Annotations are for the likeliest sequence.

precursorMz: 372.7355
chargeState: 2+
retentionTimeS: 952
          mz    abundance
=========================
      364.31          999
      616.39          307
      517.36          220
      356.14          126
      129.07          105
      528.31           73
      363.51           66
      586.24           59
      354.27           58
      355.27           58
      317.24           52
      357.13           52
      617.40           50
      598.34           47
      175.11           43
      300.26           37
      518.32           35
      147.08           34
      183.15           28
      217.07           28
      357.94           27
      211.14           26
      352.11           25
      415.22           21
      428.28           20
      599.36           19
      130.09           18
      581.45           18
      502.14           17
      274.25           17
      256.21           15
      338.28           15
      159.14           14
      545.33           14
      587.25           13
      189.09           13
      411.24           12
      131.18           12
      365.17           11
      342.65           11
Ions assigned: 147.08 is y1 +K; 317.24 is y3 +GL; 517.36 is y5 +AE; 616.39 is y6 +V; 129.07 is y1-H2O; 300.26 is y3-NH3; 211.14 is b2-NH3; 518.32 is y5 M+1; 617.40 is y6 M+1
Leading candidate: KVAEGLK 0.98
Modified residues: none | Chemical formula: C33H61N9O10 | Precursor mass error: +3.1 ppm | Explained intensity: 31% | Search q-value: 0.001 | Protein's organism: Mycobacterium tuberculosis

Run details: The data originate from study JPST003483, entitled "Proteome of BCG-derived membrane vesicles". Taxon: Mycobacterium tuberculosis variant bovis BCG. Conditions of this sample: strain: BCG; material: membrane vesicles; extract: SDS-PAGE in-gel tryptic digest. Protease: trypsin. The instrument used was LTQ Orbitrap Velos Pro. Fragments were measured at unit resolution, so match them within 0.5 m/z.